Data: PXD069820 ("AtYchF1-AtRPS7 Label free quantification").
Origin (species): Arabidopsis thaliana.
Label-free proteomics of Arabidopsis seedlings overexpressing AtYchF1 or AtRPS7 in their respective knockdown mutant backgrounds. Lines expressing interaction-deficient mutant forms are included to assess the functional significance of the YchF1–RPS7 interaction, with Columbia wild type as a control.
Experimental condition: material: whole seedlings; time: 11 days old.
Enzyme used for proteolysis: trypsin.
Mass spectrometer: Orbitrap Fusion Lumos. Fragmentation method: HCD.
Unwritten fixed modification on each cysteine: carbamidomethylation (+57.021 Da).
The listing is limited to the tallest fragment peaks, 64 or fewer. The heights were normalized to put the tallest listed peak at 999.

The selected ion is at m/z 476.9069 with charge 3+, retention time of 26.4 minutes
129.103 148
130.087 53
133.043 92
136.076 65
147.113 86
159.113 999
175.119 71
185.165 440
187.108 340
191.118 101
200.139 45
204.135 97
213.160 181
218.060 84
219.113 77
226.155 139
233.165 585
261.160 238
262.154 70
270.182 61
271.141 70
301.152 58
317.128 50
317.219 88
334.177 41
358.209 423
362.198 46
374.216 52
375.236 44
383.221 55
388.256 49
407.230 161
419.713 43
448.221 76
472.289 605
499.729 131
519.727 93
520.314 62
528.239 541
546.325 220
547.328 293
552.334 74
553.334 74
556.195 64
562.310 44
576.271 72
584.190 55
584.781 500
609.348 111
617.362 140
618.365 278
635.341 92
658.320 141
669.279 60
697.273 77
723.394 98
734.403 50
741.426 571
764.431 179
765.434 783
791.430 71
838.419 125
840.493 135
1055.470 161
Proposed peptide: IFLGCDNHPLSR
Posterior probability: 0.99
Formula: C62H97N19O18S
Precursor mass error: +0.6 ppm
Cleavages seen: 11 of 11
Observed mass: 1427.699 Da
Order not fixed by the main ion series: none
Ions assigned:
- 133.043: imm C(cam)
- 175.119: y1
- 233.165: a2
- 261.160: b2
- 262.154: y2
- 358.209: y3-NH3
- 362.198: y6++
- 375.236: y3
- 419.713: y7++
- 472.289: y4
- 499.729: y8++
- 519.727: y9-NH3++
- 528.239: y9++
- 576.271: y10-NH3++
- 584.781: y10++
- 609.348: y5
- 658.320: y11++
- 723.394: y6
- 838.419: y7
- 1055.470: y9
Likely co-fragmented peptide: SVFASAAIGK/2 at m/z 475.77, with y1 147.113, b2 187.108, y2 204.135, y3 317.219, b3 334.177, y4 388.256, y6 546.325, y7 617.362, y8 764.431